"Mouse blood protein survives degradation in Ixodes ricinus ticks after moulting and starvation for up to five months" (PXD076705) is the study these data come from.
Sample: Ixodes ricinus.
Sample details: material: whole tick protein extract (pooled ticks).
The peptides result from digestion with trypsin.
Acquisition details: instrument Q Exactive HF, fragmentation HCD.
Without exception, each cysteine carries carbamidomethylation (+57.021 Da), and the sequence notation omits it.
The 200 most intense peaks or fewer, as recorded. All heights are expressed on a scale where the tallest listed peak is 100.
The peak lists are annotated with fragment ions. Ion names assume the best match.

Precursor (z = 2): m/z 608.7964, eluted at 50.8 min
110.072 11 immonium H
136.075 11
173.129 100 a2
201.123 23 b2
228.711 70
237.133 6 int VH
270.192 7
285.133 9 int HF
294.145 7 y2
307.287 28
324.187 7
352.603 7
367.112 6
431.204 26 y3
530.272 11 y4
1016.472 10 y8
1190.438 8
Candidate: SLEDEIVHFQ
Reliability: fairly confident, 90%
PTMs: none
Elemental formula: C54H81N13O19
Cleavages seen: 4 of 9
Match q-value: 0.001
Residues whose order the peaks leave open: S1-L2, E3-I6, F9-Q10